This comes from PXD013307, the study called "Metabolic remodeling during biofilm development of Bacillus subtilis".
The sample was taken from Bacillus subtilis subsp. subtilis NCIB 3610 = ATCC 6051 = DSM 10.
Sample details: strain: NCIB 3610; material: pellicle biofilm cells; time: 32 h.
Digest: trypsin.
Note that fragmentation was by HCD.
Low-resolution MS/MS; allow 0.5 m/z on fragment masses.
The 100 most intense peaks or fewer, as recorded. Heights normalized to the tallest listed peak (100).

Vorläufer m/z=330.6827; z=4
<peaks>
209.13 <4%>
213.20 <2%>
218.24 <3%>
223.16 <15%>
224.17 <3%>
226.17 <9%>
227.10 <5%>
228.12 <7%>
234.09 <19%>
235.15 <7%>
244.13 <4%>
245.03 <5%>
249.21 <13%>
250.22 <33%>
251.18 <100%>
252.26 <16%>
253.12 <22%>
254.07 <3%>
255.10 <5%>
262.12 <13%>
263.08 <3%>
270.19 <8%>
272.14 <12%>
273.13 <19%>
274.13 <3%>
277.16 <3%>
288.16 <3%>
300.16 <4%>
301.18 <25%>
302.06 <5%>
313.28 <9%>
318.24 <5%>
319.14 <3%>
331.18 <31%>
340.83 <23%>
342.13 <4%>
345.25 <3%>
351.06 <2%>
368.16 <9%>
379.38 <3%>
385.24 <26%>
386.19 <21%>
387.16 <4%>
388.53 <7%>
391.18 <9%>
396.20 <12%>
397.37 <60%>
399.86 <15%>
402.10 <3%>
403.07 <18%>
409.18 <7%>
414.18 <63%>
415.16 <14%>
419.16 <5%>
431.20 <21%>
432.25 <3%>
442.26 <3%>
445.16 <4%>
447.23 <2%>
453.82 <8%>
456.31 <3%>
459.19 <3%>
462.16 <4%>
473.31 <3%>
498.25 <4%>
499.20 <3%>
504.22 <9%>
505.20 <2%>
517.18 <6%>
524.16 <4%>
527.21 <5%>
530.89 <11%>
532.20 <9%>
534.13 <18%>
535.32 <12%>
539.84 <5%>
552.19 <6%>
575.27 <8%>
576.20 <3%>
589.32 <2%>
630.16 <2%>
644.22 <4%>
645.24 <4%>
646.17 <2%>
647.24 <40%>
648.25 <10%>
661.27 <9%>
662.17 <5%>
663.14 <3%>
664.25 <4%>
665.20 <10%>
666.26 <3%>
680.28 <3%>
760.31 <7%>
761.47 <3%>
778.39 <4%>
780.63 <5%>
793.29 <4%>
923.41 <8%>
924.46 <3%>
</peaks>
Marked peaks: 223.16 (a2+), 251.18 (b2+), 262.12 (y2+), 340.83 (y5++), 391.18 (y3-H2O+), 396.20 (b3-H2O+), 397.37 (y6++), 403.07 (y9+++), 409.18 (y3+), 414.18 (b3+), 415.16 (b3+ isotope), 453.82 (y7++), 524.16 (y4+), 527.21 (b4+), 680.28 (y5+)
Top hit: LHYIIRDFDK (99%)
Calculated monoisotopic mass: 1318.7034 Da
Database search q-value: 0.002
Taxon: Bacillus subtilis
Precursor neutral mass: 1318.702 Da